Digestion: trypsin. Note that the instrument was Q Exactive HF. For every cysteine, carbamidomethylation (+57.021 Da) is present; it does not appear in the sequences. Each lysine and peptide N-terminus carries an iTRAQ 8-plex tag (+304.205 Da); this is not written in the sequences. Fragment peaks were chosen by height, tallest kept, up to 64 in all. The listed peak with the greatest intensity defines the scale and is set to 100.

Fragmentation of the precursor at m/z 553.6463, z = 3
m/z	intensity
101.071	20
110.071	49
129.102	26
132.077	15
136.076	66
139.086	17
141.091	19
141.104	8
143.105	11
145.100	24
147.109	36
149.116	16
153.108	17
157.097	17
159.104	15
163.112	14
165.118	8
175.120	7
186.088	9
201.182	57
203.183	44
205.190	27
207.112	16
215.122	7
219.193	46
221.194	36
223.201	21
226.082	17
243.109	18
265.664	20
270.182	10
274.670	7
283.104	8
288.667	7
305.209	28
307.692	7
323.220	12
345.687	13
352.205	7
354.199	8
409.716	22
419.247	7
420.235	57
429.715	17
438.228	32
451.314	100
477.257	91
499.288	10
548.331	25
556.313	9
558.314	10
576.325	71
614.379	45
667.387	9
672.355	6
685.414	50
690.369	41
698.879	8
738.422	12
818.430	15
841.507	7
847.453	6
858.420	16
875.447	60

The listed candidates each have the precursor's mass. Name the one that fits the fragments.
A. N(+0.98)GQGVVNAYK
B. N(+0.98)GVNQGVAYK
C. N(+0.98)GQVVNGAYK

Option B: N(+0.98)GVNQGVAYK. Tally of matched b and y ions: 6 for A, 11 for B and 6 for C.

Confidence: 99%
Fragment assignments:
101.07 imm. Q
129.10 int GV-CO
136.08 imm. Y
157.10 int GV
186.09 int QG
243.11 int NQ
305.21 tag ion
307.69 y2^2+
420.24 b1
451.31 y1
477.26 b2
548.33 a3
558.31 b3-H2O
576.33 b3
614.38 y2
672.36 b4-H2O
685.41 y3
690.37 b4
818.43 b5
841.51 y5
847.45 a6
858.42 b6-NH3
875.45 b6